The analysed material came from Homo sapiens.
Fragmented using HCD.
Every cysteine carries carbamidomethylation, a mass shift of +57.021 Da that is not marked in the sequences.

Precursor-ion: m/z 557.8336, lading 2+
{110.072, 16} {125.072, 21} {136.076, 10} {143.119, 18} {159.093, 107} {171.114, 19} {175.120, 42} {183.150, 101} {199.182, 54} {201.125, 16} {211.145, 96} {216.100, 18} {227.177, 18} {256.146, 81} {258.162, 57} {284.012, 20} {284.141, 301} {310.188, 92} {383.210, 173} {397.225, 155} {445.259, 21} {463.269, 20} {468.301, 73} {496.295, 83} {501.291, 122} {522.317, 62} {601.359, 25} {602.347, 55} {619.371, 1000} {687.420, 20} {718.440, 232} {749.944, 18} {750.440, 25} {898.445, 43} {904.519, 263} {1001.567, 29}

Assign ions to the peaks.
mz,ion
175.120,y1
522.317,y4
619.371,y5
310.188,y5++
718.440,y6
904.519,y7
1001.567,y8
501.291,y8++
211.145,b2
397.225,b3
496.295,b4
602.347,y5-NH3
183.150,a2
468.301,a4
256.146,PW-CO internal
284.141,PW internal
383.210,PWV internal
445.259,PPHL internal
110.072,H immonium
159.093,W immonium

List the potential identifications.
LPWVPPHLR
Confidence: very strong
Other candidates: nothing close

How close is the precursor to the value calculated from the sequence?
Compared with the calculated m/z (557.8296), the error amounts to +7.1 ppm.